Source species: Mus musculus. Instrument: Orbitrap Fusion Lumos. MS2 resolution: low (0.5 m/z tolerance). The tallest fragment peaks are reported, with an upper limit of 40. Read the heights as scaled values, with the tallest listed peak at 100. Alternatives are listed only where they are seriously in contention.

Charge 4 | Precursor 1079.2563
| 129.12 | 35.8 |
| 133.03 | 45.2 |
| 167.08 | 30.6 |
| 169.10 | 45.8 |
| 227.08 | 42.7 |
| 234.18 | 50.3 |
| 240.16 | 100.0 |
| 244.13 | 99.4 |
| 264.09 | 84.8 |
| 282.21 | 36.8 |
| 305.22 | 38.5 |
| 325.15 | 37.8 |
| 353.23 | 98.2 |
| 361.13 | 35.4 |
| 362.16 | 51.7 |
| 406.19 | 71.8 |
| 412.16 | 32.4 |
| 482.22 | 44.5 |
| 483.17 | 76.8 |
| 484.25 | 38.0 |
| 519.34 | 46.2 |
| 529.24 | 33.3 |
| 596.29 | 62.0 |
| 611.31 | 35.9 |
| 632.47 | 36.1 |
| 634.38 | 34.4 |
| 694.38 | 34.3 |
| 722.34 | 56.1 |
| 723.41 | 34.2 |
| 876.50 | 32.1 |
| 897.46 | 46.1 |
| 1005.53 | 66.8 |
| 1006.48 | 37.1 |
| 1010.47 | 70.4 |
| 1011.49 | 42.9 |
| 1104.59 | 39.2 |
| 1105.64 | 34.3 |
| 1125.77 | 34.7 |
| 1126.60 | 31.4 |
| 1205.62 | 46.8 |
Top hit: no peptide assigned
Observed mass: 4312.996 Da